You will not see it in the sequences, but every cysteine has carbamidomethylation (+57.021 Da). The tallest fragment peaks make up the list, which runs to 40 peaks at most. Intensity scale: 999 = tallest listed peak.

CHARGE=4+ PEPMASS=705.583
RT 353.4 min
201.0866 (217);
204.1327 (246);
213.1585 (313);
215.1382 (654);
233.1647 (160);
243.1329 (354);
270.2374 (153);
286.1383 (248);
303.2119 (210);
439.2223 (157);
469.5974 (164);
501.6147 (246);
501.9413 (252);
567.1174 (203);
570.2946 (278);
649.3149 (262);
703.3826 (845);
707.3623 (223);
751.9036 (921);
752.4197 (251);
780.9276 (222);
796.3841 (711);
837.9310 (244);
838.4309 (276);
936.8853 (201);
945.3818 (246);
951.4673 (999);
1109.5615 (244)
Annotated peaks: y6 = 570.2946, y7 +H = 707.3623, y13^2 = 703.3826, y14^2 +P = 751.9036, y14^3 = 501.6147, y16^2 +DG = 837.9310, b3 +IGD = 286.1383, b9 = 945.3818, y4-17 = 439.2223, y16^2+i = 838.4309
First choice: IGDEQSAEDAEDGPPELLFVHGGHTAK
Estimated probability: 90%
Formula: C121H183N33O45 | Calculated mass: 2818.3046 Da | Protein match: Retinoblastoma-binding protein 4 (TRIADDRAFT_60968, B3S9N2) | Protein positions: 352-378

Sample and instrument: Source organism: Trichoplax sp. H2. Sample conditions: material: whole animals. Digestion was done with trypsin. Fragmentation was carried out by HCD, with Q Exactive as the instrument.